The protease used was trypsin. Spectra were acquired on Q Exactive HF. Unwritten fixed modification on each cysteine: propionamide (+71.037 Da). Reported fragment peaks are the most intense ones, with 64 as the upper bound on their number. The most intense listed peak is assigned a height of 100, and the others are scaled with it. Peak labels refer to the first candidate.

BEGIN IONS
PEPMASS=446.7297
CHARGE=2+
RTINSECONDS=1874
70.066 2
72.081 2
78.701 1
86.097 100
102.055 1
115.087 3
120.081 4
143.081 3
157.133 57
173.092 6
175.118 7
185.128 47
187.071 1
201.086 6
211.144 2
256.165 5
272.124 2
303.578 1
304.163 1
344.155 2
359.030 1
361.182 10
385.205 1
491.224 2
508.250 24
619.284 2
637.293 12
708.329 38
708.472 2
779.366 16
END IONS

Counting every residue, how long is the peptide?
Peptide length = 8 residues.

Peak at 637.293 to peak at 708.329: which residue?
With a residue mass of 71.037, alanine (A) matches the gap of 71.036.

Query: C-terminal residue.
That is arginine (R).

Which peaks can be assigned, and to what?
175.12 is y1 +R | 304.16 is y2 +E | 361.18 is y3 +G | 508.25 is y4 +F | 637.29 is y5 +E | 708.33 is y6 +A | 779.37 is y7 +A | 185.13 is b2 +LA | 256.17 is b3 +A | 385.21 is b4 +E | 344.16 is y3-NH3 | 491.22 is y4-NH3 | 619.28 is y5-H2O | 157.13 is a2 | 115.09 is internal AA-CO | 143.08 is internal AA | 173.09 is internal AE-CO | 187.07 is internal GE | 201.09 is internal AE | 272.12 is internal AAE | 86.10 is imm L/I | 102.06 is imm E | 120.08 is imm F

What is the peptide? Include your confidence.
1) LAAEFGER	99%

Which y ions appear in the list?
y1, y2, y3, y4, y5, y6 and y7.

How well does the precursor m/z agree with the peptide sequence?
Expected m/z 446.7298; deviation -0.2 ppm.